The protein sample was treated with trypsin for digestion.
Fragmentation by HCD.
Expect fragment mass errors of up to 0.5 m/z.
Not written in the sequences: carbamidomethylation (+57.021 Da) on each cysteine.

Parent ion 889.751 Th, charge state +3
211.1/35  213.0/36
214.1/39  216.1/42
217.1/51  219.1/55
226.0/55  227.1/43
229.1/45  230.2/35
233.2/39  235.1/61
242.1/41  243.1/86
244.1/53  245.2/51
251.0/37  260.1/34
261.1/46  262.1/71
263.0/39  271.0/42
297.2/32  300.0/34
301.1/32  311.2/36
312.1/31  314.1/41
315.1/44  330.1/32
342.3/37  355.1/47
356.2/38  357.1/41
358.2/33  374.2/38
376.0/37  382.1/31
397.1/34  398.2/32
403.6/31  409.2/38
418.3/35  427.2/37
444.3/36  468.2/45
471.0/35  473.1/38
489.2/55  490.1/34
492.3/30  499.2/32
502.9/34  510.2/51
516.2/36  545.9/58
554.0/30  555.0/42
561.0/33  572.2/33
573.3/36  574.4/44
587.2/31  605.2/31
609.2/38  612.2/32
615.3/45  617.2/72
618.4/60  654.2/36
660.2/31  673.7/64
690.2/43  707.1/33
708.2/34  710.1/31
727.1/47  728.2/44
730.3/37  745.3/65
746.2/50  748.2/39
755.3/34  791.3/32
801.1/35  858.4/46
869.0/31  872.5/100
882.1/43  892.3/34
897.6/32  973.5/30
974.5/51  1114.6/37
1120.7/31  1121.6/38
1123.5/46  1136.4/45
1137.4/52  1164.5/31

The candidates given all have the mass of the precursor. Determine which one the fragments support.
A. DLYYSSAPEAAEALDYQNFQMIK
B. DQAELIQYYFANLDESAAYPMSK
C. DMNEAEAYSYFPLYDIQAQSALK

Answer: C

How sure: near certain, 99%
Annotation: {"y2": 260.1, "b5": 561.0, "y6": 617.2, "y12^2": 673.7, "b6": 690.2, "y7": 745.3, "y8": 858.4, "y15^2": 872.5, "y9": 973.5, "y10": 1136.4}